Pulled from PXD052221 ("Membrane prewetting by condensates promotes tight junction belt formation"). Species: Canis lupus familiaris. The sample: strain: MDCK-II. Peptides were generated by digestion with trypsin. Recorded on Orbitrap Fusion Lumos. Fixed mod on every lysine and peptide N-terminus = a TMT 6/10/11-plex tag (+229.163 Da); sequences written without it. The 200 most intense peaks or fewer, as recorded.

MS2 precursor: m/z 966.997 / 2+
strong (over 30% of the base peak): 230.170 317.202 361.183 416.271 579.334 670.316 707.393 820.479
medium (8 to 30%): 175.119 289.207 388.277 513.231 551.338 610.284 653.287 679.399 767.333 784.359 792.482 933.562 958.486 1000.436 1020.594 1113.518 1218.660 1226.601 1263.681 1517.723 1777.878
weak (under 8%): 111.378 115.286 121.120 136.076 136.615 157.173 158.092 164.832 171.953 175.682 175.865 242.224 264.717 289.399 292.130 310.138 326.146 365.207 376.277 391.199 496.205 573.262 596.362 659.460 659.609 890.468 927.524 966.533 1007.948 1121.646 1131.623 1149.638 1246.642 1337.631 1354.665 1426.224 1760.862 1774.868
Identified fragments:
- y1, 175.119
- y3, 361.183
- y5, 573.262
- y6, 670.316
- y7, 784.359
- y9, 1000.436
- y10, 1113.518
- y11, 1226.601
- y12, 1354.665
- y13, 1517.723
- b1, 317.202
- b2, 416.271
- b3, 579.334
- b4, 707.393
- b5, 820.479
- b6, 933.562
- b7, 1020.594
- b8, 1149.638
- b9, 1263.681
- y1-NH3, 158.092
- y6-NH3, 653.287
- y7-NH3, 767.333
- y12-NH3, 1337.631
- b8-H2O, 1131.623
- b9-NH3, 1246.642
- a1, 289.207
- a2, 388.277
- a3, 551.338
- a4, 679.399
- a5, 792.482
- a8, 1121.646
- precursor-NH3 2+, 958.486
- int YQ, 292.130
- int PPD, 310.138
- int VYQ, 391.199
- int PPDGE, 496.205
- Y immonium, 136.076
- tag ion, 230.170
Interpretation: SVYQLLSENPPDGER
Assignment confidence: 99%
PTMs: only the fixed ones; Theoretical neutral mass: 1931.9792 Da; Share of listed intensity explained: 81%; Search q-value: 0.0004; Residues whose order the peaks leave open: P11-D12, G13-E14